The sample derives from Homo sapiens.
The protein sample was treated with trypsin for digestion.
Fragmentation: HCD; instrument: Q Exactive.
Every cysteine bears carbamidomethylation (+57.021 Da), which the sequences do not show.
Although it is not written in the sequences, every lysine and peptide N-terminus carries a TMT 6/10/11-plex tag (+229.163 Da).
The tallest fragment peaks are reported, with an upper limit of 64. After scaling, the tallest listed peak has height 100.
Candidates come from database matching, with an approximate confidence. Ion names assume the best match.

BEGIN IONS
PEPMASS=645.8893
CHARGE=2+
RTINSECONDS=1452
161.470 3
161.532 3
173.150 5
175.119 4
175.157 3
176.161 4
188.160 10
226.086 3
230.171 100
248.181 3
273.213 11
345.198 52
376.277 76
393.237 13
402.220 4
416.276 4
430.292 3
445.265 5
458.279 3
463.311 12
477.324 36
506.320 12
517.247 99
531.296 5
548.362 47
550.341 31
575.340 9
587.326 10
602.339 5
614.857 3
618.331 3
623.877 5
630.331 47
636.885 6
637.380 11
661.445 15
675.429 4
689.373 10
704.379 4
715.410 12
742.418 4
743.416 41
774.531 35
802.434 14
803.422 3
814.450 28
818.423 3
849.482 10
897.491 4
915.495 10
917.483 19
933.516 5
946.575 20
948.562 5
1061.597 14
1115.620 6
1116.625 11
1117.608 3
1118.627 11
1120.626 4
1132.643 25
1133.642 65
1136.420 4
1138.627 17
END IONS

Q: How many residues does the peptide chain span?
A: 8 amino acid residues.

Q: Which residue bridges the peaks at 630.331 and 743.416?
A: gap=113.085; residue=leucine or isoleucine (L/I); residue mass=113.084

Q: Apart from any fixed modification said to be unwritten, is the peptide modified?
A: No modification to report.

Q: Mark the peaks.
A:
376.28  y1
477.32  y2
548.36  y3
661.45  y4
774.53  y5
946.58  y7
345.20  b1
402.22  b2
517.25  b3
630.33  b4
743.42  b5
814.45  b6
915.50  b7
897.49  b7-H2O
602.34  a4
636.89  parent-H2O^2+
637.38  parent-NH3^2+
230.17  cleaved tag

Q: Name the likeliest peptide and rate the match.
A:
1) DGDLIATK (prob. 99%)

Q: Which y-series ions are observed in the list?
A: y1, y2, y3, y4, y5 and y7.

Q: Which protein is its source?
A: Calumenin (CALU, O43852), residues 166 to 173.

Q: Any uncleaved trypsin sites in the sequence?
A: No missed sites.

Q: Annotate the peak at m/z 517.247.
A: The peak at m/z 517.247 is the ion b3, which here means the first 3 residues (DGD), charge 1+.